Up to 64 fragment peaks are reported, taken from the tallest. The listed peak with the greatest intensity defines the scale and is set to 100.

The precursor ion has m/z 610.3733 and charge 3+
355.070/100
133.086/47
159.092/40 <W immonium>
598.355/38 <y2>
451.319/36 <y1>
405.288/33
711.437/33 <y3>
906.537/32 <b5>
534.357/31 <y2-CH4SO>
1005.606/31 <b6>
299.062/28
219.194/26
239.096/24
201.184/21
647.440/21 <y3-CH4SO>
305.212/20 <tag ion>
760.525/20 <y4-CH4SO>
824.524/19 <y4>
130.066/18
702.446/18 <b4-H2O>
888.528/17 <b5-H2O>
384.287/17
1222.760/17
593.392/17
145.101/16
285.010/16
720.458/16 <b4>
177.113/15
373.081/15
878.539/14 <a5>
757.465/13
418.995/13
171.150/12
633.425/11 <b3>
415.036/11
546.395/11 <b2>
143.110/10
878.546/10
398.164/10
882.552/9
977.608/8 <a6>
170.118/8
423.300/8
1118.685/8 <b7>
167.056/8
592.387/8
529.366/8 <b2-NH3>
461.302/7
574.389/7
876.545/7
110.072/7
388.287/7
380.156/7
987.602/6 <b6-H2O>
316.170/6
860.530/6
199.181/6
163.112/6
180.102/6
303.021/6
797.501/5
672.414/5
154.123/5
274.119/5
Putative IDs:
* K[iTRAQ8plex]LSSWVLLM[Oxidation]K[iTRAQ8plex], 65%
* [iTRAQ8plex]-KLSSWVLLM[Oxidation]K[iTRAQ8plex], 30%
The site of the modification is ambiguous.
Protein match: Alpha-1-antitrypsin (SERPINA1, P01009); Location: 258-267; Protein's organism: Homo sapiens; Precursor neutral mass: 1828.098 Da

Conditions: Organism of origin: Homo sapiens. Experimental condition: material: wound scraping; clinical group: neuropathic diabetic foot ulcer. Protease for the digest: trypsin. For these measurements the instrument was Q Exactive. Charge deconvolution was applied to those fragments whose charge was readable.